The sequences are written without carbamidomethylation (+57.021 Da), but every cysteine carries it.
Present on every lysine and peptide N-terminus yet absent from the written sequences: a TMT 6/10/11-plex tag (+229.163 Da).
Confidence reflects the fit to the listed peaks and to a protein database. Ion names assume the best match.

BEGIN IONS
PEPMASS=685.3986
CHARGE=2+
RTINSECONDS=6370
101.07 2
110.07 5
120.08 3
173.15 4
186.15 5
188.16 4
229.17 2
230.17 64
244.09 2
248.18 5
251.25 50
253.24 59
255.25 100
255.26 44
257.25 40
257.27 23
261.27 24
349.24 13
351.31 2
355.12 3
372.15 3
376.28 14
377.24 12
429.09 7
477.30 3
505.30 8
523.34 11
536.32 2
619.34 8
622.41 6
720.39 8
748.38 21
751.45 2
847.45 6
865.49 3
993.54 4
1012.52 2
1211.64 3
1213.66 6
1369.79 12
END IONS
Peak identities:
y1: 376.28
y2: 523.34
y3: 622.41
y4: 751.45
y5: 865.49
b1: 377.24
b2: 505.30
b3: 619.34
b4: 748.38
b5: 847.45
a1: 349.24
a2: 477.30
a4: 720.39
precursor: 1369.79
imm Q: 101.07
imm F: 120.08
cleaved tag: 230.17
Putative IDs:
1. FQNEVFK, 99%
PTMs: only the fixed ones
Formula: C59[13C]8H102N12[15N]2O16
Explained intensity: 33%
Backbone bonds with an ion: 6 of 6
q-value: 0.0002
Source protein: Carnitine O-palmitoyltransferase 2, mitochondrial (A0A3Q2CFS4)
Residues: 393-399
Observed mass: 1368.783 Da

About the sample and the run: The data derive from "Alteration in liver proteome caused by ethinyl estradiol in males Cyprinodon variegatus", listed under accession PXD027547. Taxonomy: Cyprinodon variegatus. Sample details: run type: fraction series; material: liver; sex: male; TMT mix: 5 ethinyl estradiol 100 ng/L pools and 5 solvent control (DMSO) pools; time: 7 days exposure. Enzyme: trypsin. Acquired on LTQ Orbitrap Elite.